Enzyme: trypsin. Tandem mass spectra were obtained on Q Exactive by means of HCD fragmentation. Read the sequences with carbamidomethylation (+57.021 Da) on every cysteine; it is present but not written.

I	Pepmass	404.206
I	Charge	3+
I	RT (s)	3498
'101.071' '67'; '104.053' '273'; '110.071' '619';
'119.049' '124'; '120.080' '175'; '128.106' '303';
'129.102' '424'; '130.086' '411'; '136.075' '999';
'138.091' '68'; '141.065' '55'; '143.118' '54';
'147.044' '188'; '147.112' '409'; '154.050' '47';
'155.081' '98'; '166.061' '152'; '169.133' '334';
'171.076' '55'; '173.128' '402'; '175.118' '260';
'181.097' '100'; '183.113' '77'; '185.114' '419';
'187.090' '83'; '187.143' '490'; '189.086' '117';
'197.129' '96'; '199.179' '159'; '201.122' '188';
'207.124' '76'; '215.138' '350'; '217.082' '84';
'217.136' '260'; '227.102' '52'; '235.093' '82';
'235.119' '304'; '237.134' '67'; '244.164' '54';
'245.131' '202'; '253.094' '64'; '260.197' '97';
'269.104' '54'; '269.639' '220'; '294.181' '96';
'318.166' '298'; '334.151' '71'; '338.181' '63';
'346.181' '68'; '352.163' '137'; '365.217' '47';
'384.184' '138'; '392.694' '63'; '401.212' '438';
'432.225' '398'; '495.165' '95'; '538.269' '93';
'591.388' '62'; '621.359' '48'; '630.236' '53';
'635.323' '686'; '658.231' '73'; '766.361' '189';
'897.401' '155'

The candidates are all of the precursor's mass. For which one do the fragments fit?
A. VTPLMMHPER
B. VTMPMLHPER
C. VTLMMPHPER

Answer C: VTLMMPHPER. Matched b and y ions by option: 5 for A, 5 for B and 9 for C.

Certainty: 0.99
Annotation: immonium M at 104.053, immonium H at 110.071, a2 at 173.128, y1 at 175.118, b2-H2O at 183.113, b2 at 201.122, y4++ at 269.639, y5++ at 318.166, internal-TLM at 346.181, y3-NH3 at 384.184, y3 at 401.212, y4 at 538.269, y5 at 635.323, y6 at 766.361, y7 at 897.401